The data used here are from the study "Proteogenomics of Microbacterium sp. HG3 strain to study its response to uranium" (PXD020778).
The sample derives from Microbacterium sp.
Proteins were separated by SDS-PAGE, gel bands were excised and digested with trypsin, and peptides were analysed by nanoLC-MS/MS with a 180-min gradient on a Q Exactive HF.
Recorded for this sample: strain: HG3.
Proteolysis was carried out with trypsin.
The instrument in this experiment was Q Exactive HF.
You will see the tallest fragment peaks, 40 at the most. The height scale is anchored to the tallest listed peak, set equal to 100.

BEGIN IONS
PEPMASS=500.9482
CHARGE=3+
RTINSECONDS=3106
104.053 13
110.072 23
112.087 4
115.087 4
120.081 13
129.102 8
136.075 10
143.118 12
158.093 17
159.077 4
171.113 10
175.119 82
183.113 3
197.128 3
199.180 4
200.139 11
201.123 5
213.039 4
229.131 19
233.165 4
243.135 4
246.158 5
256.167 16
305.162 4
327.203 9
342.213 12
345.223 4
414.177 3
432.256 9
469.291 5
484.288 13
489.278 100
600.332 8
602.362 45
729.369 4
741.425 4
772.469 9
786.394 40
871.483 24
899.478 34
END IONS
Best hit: LRAQMEGLLGSGLR
ID confidence: 99%
PTMs: none | Elemental formula: C63H113N21O19S | Calculated mass: 1499.8242 Da | Share of listed intensity explained: 70% | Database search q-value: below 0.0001 | Stretches of unproven order: L1-Q4, G12-L13
Labelled peaks: immonium M 104.05, immonium R-NH3 112.09, internal-GL-CO 143.12, y1-NH3 158.09, internal-GL 171.11, y1 175.12, y3 345.22, y4 432.26, b4 469.29, y5 489.28, b5 600.33, y6 602.36, b6 729.37, y8 772.47, b7 786.39, a8 871.48, b8 899.48